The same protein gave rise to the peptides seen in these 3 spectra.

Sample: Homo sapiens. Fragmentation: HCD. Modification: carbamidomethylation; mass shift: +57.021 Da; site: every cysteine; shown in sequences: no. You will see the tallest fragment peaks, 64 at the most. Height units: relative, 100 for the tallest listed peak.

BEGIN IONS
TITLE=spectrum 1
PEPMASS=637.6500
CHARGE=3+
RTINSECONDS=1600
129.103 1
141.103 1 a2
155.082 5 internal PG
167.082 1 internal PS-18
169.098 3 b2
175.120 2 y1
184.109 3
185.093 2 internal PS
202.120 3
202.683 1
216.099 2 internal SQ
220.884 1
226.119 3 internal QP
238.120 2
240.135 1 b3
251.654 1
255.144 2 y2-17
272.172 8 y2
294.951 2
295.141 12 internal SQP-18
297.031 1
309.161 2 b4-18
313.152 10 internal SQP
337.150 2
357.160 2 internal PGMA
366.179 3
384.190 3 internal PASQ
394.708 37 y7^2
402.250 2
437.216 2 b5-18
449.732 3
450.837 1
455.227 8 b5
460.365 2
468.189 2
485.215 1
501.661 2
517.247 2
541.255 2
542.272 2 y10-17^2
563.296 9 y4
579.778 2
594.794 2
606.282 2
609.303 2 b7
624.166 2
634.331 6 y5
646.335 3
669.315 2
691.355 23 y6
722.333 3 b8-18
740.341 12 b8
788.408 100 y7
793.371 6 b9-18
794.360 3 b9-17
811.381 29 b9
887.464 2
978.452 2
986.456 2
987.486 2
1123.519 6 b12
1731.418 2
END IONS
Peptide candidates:
  APASQPGMAPSQPGAYQPR [0.90]

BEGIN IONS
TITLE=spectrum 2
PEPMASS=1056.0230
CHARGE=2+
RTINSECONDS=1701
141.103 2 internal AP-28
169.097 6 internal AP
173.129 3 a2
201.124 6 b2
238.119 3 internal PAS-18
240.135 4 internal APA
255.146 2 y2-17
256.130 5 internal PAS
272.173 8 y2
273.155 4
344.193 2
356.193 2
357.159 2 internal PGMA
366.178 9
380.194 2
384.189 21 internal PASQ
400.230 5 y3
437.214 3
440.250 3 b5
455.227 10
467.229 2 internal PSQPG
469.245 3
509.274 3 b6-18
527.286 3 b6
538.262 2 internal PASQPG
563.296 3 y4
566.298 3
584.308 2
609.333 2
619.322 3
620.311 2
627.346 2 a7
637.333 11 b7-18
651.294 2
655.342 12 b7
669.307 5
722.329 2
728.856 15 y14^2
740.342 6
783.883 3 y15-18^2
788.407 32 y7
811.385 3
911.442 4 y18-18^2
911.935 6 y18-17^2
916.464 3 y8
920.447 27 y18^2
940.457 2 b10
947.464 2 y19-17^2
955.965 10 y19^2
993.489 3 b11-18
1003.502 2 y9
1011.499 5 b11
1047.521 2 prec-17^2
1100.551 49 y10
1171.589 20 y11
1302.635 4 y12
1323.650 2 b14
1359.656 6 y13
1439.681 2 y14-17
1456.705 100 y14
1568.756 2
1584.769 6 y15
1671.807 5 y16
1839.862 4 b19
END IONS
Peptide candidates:
  TVAPASQPGMAPSQPGAYQPR [0.99]

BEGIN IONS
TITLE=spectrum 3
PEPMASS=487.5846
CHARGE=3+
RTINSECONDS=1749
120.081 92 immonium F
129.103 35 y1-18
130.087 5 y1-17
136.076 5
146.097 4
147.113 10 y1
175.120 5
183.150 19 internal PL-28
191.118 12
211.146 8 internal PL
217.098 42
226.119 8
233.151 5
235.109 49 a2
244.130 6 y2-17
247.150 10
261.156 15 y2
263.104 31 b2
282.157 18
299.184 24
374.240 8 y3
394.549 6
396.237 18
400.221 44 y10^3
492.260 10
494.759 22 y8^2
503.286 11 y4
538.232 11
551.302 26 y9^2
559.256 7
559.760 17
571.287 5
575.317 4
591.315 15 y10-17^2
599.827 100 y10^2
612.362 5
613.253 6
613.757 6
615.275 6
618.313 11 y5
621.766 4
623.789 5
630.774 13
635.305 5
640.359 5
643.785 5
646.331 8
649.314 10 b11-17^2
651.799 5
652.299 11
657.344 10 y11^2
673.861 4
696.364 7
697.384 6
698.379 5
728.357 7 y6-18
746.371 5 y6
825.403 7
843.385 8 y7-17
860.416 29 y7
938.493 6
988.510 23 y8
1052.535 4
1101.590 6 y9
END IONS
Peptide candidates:
  FDPLKNQDEINK [0.99]

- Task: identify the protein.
  Protein TFG (TFG, Q92734).

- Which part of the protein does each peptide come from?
  FDPLKNQDEINK (168-179), TVAPASQPGMAPSQPGAYQPR (340-360), APASQPGMAPSQPGAYQPR (342-360).

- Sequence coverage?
  covered=33; length=400 residues; coverage=8%